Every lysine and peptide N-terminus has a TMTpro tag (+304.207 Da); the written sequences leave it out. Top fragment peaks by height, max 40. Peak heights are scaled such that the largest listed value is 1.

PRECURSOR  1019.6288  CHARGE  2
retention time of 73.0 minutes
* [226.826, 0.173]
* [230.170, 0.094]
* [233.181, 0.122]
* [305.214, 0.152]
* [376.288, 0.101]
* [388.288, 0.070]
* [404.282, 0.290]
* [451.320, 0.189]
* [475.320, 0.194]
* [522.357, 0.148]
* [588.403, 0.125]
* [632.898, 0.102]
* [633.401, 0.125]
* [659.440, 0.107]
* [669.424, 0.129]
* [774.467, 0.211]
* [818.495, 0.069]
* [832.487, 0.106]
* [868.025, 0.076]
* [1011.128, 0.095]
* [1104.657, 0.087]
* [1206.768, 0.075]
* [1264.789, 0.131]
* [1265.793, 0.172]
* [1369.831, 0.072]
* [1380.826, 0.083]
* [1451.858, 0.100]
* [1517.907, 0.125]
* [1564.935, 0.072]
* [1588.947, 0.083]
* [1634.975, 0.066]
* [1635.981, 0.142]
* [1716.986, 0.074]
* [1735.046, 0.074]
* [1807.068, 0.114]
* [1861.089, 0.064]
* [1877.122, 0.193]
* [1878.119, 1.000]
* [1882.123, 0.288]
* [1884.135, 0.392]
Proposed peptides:
1. VALADKYFAK [99%]
PTMs: only the fixed ones | Molecular formula: C78[13C]21H159N15[15N]6O23 | Calculated mass: 2037.2444 Da | Share of listed intensity explained: 41% | Observed mass: 2037.243 Da
Identified fragments: 451.320 -> y1+, 522.357 -> y2+, 669.424 -> y3+, 832.487 -> y4+, 1264.789 -> y5+, 632.898 -> y5++, 1634.975 -> y9+, 404.282 -> b1+, 475.320 -> b2+, 588.403 -> b3+, 659.440 -> b4+, 774.467 -> b5+, 1206.768 -> b6+, 1369.831 -> b7+, 376.288 -> a1+, 305.214 -> intact tag, 633.401 -> y5++ isotope, 1265.793 -> y5+ isotope

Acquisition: Cleavage enzyme: trypsin. Mass spectrometer: Orbitrap Fusion Lumos.